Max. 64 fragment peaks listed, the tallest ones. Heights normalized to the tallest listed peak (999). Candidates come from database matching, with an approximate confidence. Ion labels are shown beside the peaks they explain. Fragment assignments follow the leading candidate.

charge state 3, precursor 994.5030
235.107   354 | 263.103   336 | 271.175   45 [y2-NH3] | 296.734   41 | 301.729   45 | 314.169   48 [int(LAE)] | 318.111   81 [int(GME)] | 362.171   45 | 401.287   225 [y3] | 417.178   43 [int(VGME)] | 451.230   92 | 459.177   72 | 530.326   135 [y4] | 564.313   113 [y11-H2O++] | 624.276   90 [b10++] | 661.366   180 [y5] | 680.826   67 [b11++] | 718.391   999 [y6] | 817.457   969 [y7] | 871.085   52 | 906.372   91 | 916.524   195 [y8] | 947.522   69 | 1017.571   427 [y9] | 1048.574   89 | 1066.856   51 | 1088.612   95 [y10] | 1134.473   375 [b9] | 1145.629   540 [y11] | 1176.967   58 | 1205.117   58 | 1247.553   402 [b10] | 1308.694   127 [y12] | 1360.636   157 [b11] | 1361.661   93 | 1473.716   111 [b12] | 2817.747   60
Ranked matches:
1. LDRQFEDDDLILAEYGATVVGMEILR, 99%
Calculated monoisotopic mass: 2980.4852 Da; Intensity explained: 77%; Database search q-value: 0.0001; From protein: Global transcriptional regulator CodY (codY, A0A0B6AJ62); Location: 131-156; Taxon: Priestia megaterium; Precursor neutral mass: 2980.487 Da; Order not fixed by the main ion series: L1-D9, A13-E14, I24-R26

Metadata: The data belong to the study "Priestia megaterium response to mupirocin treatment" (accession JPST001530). Origin (species): Priestia megaterium NBRC 15308 = ATCC 14581. Proteomic analysis of Priestia megaterium cells on a Q Exactive mass spectrometer. Sample details: strain: NBRC 15308 (ATCC 14581). The proteins were cleaved with trypsin. Instrument for these spectra: Q Exactive.